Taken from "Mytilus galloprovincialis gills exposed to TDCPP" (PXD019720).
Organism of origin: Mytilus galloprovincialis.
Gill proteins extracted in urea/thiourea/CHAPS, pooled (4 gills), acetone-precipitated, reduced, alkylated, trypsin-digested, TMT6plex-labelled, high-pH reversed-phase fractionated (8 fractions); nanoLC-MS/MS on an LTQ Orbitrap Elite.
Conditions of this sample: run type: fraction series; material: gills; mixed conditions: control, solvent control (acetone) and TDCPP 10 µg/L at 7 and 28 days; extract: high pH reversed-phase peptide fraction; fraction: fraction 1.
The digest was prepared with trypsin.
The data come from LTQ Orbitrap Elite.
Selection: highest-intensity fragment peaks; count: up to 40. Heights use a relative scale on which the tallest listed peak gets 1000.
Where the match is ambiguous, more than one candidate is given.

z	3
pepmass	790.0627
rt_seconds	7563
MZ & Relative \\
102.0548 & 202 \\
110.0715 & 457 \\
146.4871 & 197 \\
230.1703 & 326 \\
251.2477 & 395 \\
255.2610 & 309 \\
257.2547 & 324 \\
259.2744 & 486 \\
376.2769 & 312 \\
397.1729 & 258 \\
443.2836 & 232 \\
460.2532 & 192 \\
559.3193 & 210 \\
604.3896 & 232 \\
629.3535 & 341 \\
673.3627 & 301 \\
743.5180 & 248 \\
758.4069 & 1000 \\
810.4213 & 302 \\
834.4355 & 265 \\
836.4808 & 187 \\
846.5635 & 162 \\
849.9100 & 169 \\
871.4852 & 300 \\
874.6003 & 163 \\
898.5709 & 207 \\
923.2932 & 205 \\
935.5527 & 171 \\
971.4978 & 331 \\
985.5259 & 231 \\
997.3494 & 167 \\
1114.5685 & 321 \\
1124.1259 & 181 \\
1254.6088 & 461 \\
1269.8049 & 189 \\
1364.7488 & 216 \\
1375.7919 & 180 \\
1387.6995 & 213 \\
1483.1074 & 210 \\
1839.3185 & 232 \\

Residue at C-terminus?
Arginine, i.e. R.

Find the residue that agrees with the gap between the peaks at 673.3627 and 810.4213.
Spacing 137.0586 -> histidine (H), residue mass 137.0589.

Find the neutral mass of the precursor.
The calculation (m/z − 1.00728) × 3 returns 2367.166 Da.

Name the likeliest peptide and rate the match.
[+229.1629]-VNWELNEVDETHNVGVER
How sure: 0.99

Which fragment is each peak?
102.0548 = imm E; 110.0715 = imm H; 230.1703 = tag ion; 443.2836 = b2+; 460.2532 = y4+; 559.3193 = y5+; 629.3535 = b3+; 673.3627 = y6+; 758.4069 = b4+; 810.4213 = y7+; 871.4852 = b5+; 985.5259 = b6+; 1114.5685 = b7+; 1254.6088 = y11+

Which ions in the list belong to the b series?
b2, b3, b4, b5, b6 and b7.

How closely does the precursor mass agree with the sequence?
The computed m/z is 790.0625; the error is therefore +0.2 ppm.